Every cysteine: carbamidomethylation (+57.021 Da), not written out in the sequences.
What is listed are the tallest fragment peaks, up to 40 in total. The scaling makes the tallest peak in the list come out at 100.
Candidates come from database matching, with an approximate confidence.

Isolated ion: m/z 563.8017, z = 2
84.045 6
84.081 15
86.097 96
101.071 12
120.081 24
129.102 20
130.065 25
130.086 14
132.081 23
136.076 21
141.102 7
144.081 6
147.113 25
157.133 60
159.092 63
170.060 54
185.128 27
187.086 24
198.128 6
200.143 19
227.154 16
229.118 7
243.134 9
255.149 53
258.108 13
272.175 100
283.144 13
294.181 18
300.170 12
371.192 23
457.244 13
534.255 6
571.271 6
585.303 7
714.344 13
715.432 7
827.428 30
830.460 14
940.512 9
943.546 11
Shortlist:
1) WIIEQYFK	99%
Chemical formula: C57H79N11O13; Theoretical neutral mass: 1125.5859 Da; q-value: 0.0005
Annotated peaks: 84.045 is imm E-18; 84.081 is imm K-17; 86.097 is imm L/I; 101.071 is imm Q; 120.081 is imm F; 129.102 is y1-18; 130.086 is y1-17; 136.076 is imm Y; 147.113 is y1; 159.092 is imm W; 243.134 is int. IE; 258.108 is int. EQ; 272.175 is a2; 294.181 is y2; 300.170 is b2; 371.192 is int. IEQ; 457.244 is y3; 534.255 is int. IEQY; 585.303 is y4; 714.344 is y5; 827.428 is y6; 940.512 is y7

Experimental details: Enzymatic digestion was performed using trypsin. Fragment spectra were generated by HCD and measured on Q Exactive.